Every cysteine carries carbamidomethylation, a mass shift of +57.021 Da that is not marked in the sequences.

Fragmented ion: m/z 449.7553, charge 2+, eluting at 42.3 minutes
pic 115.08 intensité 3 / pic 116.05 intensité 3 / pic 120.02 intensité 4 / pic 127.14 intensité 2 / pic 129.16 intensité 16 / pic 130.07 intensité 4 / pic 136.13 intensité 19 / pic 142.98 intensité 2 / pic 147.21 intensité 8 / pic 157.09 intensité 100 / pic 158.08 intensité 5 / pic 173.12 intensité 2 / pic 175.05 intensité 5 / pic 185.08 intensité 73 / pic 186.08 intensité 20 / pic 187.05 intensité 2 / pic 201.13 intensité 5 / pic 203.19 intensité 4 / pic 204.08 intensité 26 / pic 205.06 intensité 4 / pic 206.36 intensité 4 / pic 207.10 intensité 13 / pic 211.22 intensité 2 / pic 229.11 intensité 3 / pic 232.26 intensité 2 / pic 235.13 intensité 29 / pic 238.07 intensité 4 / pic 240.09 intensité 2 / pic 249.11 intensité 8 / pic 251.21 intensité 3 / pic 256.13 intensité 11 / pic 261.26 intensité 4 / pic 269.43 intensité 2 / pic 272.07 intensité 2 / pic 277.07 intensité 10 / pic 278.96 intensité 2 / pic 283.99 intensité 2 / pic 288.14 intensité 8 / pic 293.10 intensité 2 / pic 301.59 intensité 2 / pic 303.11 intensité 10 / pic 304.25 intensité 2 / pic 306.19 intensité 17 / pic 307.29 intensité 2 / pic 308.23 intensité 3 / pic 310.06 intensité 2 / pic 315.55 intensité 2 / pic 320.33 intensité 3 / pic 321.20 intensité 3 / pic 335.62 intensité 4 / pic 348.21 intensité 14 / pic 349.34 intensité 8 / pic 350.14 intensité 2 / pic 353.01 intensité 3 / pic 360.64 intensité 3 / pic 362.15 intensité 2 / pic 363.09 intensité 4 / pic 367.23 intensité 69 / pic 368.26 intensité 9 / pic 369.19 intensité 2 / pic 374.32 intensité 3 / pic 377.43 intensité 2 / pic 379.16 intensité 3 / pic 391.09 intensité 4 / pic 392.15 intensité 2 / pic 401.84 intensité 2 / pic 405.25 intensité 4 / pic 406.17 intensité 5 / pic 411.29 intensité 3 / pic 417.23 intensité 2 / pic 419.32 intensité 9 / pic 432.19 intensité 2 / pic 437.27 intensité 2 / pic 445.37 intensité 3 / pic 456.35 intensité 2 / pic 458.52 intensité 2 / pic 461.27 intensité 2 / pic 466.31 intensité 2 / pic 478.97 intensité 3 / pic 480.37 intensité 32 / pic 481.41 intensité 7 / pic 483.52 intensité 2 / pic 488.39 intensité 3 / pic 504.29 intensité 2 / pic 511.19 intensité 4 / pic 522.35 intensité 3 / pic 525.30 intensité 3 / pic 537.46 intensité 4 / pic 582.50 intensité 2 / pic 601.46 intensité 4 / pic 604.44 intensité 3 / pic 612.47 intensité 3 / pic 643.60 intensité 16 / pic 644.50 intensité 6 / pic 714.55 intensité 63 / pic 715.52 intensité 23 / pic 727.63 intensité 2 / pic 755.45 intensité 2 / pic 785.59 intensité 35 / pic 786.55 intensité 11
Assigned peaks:
| m/z | ion |
|---|---|
| 147.21 | y(1)+ |
| 204.08 | y(2)+ |
| 367.23 | y(3)+ |
| 480.37 | y(4)+ |
| 643.60 | y(5)+ |
| 714.55 | y(6)+ |
| 785.59 | y(7)+ |
| 185.08 | b(2)+ |
| 256.13 | b(3)+ |
| 419.32 | b(4)+ |
| 129.16 | y(1)-H2O+ |
| 157.09 | a(2)+ |
| 136.13 | Imm-Y |
| 368.26 | y(3)+ isotope |
| 481.41 | y(4)+ isotope |
| 644.50 | y(5)+ isotope |
| 715.52 | y(6)+ isotope |
| 786.55 | y(7)+ isotope |
Sequence: LAAYLYGK
Confidence in the match: confident
Not ruled out: n/a
Modified residues: none; Molecular formula: C44H67N9O11; Theoretical neutral mass: 897.4960 Da; Share of listed intensity explained: 61%; Cleavages seen: 7 of 7; Measured neutral mass: 897.496 Da

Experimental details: In terms of species, the sample is from Methylorubrum extorquens PA1. Experimental condition: strain: PA1; material: bacterial cells. The proteins were cleaved with trypsin. The peptide ions were fragmented by HCD; the mass spectrometer was Orbitrap Fusion. The fragment scans are low resolution (about ±0.5 m/z).